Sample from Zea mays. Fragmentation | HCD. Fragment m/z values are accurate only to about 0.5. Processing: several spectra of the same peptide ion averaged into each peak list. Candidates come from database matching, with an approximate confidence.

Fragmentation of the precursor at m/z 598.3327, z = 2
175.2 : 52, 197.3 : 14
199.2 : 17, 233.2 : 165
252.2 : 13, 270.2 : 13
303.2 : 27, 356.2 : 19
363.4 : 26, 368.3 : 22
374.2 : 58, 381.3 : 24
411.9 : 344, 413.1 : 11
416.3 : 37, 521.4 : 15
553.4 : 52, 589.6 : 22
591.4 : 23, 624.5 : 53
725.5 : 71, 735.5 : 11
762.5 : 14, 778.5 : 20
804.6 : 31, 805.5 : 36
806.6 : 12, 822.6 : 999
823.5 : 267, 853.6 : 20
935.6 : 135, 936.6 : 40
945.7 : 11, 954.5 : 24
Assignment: YPIPTAHIAGR (0.99)
Mods: none | Formula: C55H86N16O14 | Share of listed intensity explained: 90% | Cleavages seen: 8 of 10 | Protein: Catalase isozyme 2 (CAT2, P12365) | Taxon: Zea mays | Residues whose order the peaks leave open: Y1-P2, A9-G10
Ions assigned:
175.2 : 52 = y1, 197.3 : 14 = none
199.2 : 17 = none, 233.2 : 165 = a2
252.2 : 13 = none, 270.2 : 13 = none
303.2 : 27 = y3, 356.2 : 19 = b3-H2O
363.4 : 26 = y7++, 368.3 : 22 = none
374.2 : 58 = b3, 381.3 : 24 = none
411.9 : 344 = y8++, 413.1 : 11 = none
416.3 : 37 = y4, 521.4 : 15 = none
553.4 : 52 = y5, 589.6 : 22 = p-H2O++
591.4 : 23 = none, 624.5 : 53 = y6
725.5 : 71 = y7, 735.5 : 11 = none
762.5 : 14 = b7-H2O, 778.5 : 20 = none
804.6 : 31 = y8-H2O, 805.5 : 36 = y8-NH3
806.6 : 12 = y8-NH3 M+1, 822.6 : 999 = y8
823.5 : 267 = y8 M+1, 853.6 : 20 = none
935.6 : 135 = y9, 936.6 : 40 = none
945.7 : 11 = none, 954.5 : 24 = none